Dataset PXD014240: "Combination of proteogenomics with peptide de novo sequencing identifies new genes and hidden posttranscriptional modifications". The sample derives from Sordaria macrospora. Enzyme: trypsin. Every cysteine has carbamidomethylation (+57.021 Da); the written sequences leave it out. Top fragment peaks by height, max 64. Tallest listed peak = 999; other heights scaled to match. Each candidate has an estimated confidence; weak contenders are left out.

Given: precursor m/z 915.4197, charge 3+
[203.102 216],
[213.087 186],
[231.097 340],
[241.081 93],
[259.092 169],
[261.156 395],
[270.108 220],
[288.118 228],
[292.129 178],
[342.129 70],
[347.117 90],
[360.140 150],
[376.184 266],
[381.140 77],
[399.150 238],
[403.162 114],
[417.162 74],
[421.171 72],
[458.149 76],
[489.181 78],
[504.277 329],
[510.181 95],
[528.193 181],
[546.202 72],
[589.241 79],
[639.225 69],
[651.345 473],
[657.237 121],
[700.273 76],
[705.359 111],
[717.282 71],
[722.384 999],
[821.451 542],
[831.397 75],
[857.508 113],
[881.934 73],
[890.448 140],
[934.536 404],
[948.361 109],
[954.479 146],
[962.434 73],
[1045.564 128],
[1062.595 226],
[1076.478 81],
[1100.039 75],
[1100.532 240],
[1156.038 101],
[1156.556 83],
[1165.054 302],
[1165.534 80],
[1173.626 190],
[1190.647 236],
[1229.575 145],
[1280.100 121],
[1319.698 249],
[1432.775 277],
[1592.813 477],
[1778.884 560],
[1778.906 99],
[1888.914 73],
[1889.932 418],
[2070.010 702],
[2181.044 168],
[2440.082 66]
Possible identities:
* GETEEEYQWCLEQQLVAFKDNK: very strong
Modifications: only the fixed ones
Calculated mass: 2743.2436 Da
Bonds covered: 17 of 21
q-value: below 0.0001
Protein match: Adenosylhomocysteinase (SMACR_03032, A0A8S8ZTV9)
Residues: 105-126
Protein's organism: Sordaria macrospora
Precursor neutral mass: 2743.237 Da
Order not shown by the fragments: G1-T3, Y7-Q8, N21-K22
Explained peaks: y(2) +NK 261.156, y(3) +D 376.184, y(4) +K 504.277, y(5) +F 651.345, y(6) +A 722.384, y(7) +V 821.451, y(8) +L 934.536, y(9) +Q 1062.595, y(10) +Q 1190.647, y(11) +E 1319.698, y(12) +L 1432.775, y(13) +C 1592.813, y(14) +W 1778.884, y(16) +YQ 2070.010, y(17)(2+) +E 1100.039, b(3) +GET 288.118, b(4) +E 417.162, b(5) +E 546.202, y(6)-17 705.359, y(9)-17 1045.564, y(10)-17 1173.626, y(15)-17 1889.932, y(17)-18 2181.044, y(18)-17(2+) 1156.038, b(3)-18 270.108, b(4)-18 399.150, b(5)-18 528.193, b(6)-18 657.237, b(8)-18 948.361, internal ET-28 203.102, internal ET-18 213.087, internal ET 231.097, internal EE-18 241.081, internal EE 259.092, internal YQ 292.129, internal ETE-18 342.129, internal WC 347.117, internal ETE 360.140, internal CLE 403.162, internal EYQ 421.171, internal ETEE 489.181, internal WCLE 589.241